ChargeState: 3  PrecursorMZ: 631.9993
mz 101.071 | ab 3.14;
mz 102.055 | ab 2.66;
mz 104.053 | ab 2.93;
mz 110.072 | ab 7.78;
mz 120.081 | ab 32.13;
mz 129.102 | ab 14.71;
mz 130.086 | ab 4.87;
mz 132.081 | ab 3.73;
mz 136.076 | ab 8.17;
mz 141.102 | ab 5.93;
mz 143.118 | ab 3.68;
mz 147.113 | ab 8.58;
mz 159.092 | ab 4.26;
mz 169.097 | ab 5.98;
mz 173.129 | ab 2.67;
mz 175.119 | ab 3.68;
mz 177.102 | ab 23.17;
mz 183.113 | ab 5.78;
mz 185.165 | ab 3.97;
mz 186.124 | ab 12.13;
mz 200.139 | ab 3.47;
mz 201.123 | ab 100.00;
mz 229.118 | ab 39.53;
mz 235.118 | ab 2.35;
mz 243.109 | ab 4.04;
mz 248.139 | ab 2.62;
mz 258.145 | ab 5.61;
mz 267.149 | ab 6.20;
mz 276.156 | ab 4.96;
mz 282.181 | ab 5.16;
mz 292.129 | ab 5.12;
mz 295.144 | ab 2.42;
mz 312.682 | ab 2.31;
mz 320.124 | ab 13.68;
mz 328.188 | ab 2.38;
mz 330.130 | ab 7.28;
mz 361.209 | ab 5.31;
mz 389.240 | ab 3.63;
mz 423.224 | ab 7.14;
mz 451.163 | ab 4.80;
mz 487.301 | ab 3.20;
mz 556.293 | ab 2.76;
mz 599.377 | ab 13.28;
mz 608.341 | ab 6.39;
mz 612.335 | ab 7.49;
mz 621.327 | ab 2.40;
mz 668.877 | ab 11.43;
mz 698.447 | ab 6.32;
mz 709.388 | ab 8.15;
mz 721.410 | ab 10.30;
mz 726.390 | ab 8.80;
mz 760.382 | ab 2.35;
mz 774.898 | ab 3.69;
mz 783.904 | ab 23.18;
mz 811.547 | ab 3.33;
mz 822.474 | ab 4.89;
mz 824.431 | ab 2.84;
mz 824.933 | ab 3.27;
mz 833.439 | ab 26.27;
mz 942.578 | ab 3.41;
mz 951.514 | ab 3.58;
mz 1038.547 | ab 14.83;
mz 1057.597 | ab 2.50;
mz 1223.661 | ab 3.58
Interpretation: DLVDDLK(cam)SELTGKFEK (prob. 0.90)
Calculated monoisotopic mass: 1892.9731 Da
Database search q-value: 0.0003
Protein match: Annexin A5 (Anxa5, P48036)
Residues: 62-77
Taxon: Mus musculus
Order not shown by the fragments: D1-L2, G12-K13
Ion assignments: 147.113 y1 +K, 276.156 y2 +E, 423.224 y3 +F, 608.341 y5 +GK, 709.388 y6 +T, 822.474 y7 +L, 951.514 y8 +E, 1038.547 y9 +S, 1223.661 y10 +K(cam), 612.335 y10++, 668.877 y11++ +L, 726.390 y12++ +D, 783.904 y13++ +D, 833.439 y14++ +V, 229.118 b2 +DL, 328.188 b3 +V, 129.102 y1-H2O, 130.086 y1-NH3, 258.145 y2-H2O, 774.898 y13-H2O++, 824.431 y14-H2O++, 824.933 y14-NH3++, 201.123 a2, 186.124 GK internal, 330.130 VDD internal, 102.055 Imm-E, 120.081 Imm-F

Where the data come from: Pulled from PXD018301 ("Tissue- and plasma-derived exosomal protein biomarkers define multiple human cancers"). The study's record names Homo sapiens and Mus musculus. The sample: strain: 4T1 (breast cancer cell line); material: exosomes from cell culture supernatant; extract: sequential ultracentrifugation, tryptic digest. The enzyme used for digestion was trypsin. Fragmentation type: HCD.